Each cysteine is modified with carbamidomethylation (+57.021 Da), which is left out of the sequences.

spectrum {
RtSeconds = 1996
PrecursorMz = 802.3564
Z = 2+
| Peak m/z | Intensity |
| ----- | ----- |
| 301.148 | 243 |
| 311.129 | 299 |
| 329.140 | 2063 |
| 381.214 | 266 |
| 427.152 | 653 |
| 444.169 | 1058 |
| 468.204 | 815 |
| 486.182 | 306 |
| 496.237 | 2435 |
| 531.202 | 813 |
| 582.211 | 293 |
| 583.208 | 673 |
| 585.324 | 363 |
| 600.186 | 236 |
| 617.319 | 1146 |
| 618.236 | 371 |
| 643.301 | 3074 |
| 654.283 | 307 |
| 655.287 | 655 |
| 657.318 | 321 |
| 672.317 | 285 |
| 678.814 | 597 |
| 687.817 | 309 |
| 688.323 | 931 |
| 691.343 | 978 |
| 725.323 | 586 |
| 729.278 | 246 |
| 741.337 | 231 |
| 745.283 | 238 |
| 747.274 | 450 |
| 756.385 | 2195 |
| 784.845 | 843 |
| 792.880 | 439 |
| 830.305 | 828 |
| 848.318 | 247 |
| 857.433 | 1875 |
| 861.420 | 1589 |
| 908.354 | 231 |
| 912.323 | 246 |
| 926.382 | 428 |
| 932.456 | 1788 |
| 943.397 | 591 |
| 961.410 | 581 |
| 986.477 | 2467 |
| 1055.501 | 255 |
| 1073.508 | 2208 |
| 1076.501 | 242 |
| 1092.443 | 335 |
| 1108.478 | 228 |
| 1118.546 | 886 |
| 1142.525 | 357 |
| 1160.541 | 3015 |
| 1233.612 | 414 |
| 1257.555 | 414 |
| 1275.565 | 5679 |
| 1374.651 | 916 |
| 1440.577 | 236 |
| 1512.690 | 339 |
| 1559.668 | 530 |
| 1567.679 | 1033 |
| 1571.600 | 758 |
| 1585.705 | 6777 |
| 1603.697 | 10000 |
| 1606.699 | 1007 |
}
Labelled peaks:
* 381.214 = y(3)+ +FSK
* 496.237 = y(4)+ +D
* 643.301 = y(5)+ +F
* 756.385 = y(6)+ +L
* 857.433 = y(7)+ +T
* 986.477 = y(8)+ +E
* 1073.508 = y(9)+ +S
* 1160.541 = y(10)+ +S
* 1275.565 = y(11)+ +D
* 1374.651 = y(12)+ +V
* 687.817 = y(12)++
* 329.140 = b(3)+ +NDV
* 444.169 = b(4)+ +D
* 531.202 = b(5)+ +S
* 618.236 = b(6)+ +S
* 747.274 = b(7)+ +E
* 848.318 = b(8)+ +T
* 961.410 = b(9)+ +L
* 1108.478 = b(10)+ +F
* 1055.501 = y(9)-H2O+
* 1142.525 = y(10)-H2O+
* 1257.555 = y(11)-H2O+
* 678.814 = y(12)-H2O++
* 311.129 = b(3)-H2O+
* 427.152 = b(4)-NH3+
* 729.278 = b(7)-H2O+
* 830.305 = b(8)-H2O+
* 943.397 = b(9)-H2O+
* 1440.577 = b(13)-NH3+
* 301.148 = a(3)+
* 1603.697 = precursor+
ID: NDVDSSETLFDFSK (99%)
Modifications: none
Calculated mass: 1602.7049 Da
Precursor mass error: -4.2 ppm
Cleavages seen: 10 of 13
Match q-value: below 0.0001
Observed mass: 1602.698 Da

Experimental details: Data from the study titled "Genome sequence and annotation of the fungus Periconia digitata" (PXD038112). The sample was prepared from Periconia digitata. Proteomic data were generated to support genome annotation of the fungus Periconia digitata, grown in several liquid media. Mycelium proteins were extracted sequentially with different buffers and analysed by LC-MS/MS. Experimental condition: strain: Y3 (CNCM I-4278); material: mycelium. Enzyme: trypsin. Acquisition was done on timsTOF Pro.